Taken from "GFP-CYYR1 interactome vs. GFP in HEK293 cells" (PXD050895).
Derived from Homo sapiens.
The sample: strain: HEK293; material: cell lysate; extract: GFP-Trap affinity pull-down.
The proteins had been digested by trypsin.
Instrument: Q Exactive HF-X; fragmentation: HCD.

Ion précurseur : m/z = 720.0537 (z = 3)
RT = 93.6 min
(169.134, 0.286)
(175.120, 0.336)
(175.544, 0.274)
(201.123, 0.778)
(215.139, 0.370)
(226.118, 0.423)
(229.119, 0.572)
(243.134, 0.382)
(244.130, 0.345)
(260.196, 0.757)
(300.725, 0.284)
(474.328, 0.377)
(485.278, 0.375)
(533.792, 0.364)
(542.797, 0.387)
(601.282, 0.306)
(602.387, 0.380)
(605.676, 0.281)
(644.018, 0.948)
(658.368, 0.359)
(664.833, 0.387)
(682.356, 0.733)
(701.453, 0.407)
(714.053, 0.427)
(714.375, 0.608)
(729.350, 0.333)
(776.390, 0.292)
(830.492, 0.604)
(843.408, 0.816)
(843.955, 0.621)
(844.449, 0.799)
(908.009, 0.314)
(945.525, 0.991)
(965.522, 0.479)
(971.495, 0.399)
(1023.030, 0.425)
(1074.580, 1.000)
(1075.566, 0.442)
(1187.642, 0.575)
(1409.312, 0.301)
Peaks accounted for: y2 +LK at 260.196; y4 +TL at 474.328; y5 +Q at 602.387; y6 +V at 701.453; y7 +E at 830.492; y8 +D at 945.525; y9 +E at 1074.580; y10 +L at 1187.642; y11++ +K at 658.368; y14++ +ELE at 843.955; y15++ +K at 908.009; y15+++ at 605.676; y16++ +D at 965.522; y16+++ at 644.018; y17++ +D at 1023.030; y17+++ at 682.356; b2 +LD at 229.119; b5 +DKE at 601.282; b6 +L at 714.375; b7 +E at 843.408; b8 +K at 971.495; b9++ +L at 542.797; b11++ +ED at 664.833; b12++ +E at 729.350; b9-H2O++ at 533.792; a2 at 201.123; precursor-H2O+++ at 714.053; internal-TL at 215.139; internal-EL at 243.134; internal-DK at 244.130
First choice: LDDKELEKLEDEVQTLLK (prob. 99%)
Modified residues: none; Monoisotopic mass: 2157.1416 Da; Error: -1.1 ppm; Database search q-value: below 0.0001; Organism: Homo sapiens; Precursor neutral mass: 2157.139 Da; Residues whose order the peaks leave open: T15-L16, L17-K18